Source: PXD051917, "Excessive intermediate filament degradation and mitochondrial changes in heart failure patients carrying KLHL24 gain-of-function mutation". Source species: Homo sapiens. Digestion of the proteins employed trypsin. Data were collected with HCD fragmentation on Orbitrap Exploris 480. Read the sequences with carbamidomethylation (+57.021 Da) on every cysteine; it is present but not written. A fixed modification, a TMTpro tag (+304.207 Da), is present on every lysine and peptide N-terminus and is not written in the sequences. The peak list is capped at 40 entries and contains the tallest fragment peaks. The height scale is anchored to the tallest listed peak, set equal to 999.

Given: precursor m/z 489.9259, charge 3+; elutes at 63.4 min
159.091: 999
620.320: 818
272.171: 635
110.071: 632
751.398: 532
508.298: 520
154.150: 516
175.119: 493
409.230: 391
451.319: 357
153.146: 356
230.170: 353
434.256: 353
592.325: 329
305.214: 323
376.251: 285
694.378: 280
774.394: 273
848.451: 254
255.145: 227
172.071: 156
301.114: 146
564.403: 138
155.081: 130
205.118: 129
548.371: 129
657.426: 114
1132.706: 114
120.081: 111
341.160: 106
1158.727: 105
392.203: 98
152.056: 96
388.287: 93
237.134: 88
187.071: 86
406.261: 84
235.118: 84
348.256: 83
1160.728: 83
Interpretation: EGEPGWVHPR [99%]
Chemical formula: C60[13C]7H99N17[15N]2O18
Error: -2.2 ppm
Backbone bonds with an ion: 8 of 9
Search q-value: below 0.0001
Protein match: Galactosylgalactosylxylosylprotein 3-beta-glucuronosyltransferase 3 (B3GAT3, O94766)
Position in protein: 147-156
Measured neutral mass: 1466.756 Da
Fragment annotation: 110.071 H immonium, 155.081 PG internal, 159.091 W immonium, 175.119 y1, 187.071 GE internal, 205.118 y3(2+), 235.118 HP internal, 237.134 VH internal, 255.145 y2-NH3, 272.171 y2, 305.214 whole tag, 341.160 PGW internal, 392.203 y3-NH3, 406.261 a1, 409.230 y3, 434.256 b1, 508.298 y4, 592.325 a3, 620.320 b3, 694.378 y5, 751.398 y6, 774.394 b5, 848.451 y7